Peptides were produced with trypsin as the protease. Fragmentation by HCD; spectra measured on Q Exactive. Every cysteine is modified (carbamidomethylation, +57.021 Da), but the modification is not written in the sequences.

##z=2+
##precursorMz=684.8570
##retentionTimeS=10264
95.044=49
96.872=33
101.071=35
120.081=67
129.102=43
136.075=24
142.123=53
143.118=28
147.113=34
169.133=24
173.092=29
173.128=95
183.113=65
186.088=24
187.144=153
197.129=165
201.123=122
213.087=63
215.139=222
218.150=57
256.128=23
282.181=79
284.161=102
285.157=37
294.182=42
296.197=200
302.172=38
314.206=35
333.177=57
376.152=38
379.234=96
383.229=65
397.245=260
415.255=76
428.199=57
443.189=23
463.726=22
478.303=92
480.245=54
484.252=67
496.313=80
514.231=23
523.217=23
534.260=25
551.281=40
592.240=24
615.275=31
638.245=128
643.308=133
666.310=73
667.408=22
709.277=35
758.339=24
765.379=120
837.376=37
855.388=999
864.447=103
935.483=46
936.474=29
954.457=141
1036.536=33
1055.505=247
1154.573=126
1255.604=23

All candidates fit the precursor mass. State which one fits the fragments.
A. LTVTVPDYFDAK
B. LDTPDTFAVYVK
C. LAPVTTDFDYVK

Selected: A, LTVTVPDYFDAK.

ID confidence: confident, 99%
Peak annotations: 855.388 (y7), 397.245 (b4-H2O), 1055.505 (y9), 215.139 (b2), 296.197 (b3-H2O), 197.129 (b2-H2O), 187.144 (a2), 954.457 (y8), 643.308 (y5), 638.245 (int. PDYFD), 1154.573 (y10), 201.123 (y2-NH3), 284.161 (int. TVT-H2O), 496.313 (b5-H2O), 415.255 (b4), 120.081 (imm. F), 213.087 (int. PD), 333.177 (y3), 218.150 (y2), 428.199 (y7++), 480.245 (y4), 129.102 (y1-H2O), 302.172 (int. TVT), 376.152 (int. PDY), 837.376 (y7-H2O), 314.206 (b3), 147.113 (y1), 1036.536 (b9), 758.339 (y6), 136.075 (imm. Y), 523.217 (int. PDYF)
Looks chimeric with: VGQQAPDFTATAVVDQEFK (3+), giving 285.157 (b3), 294.182 (y2), 484.252 (b5), 551.281 (y4), 666.310 (y5), 765.379 (y6), 864.447 (y7), 935.483 (y8)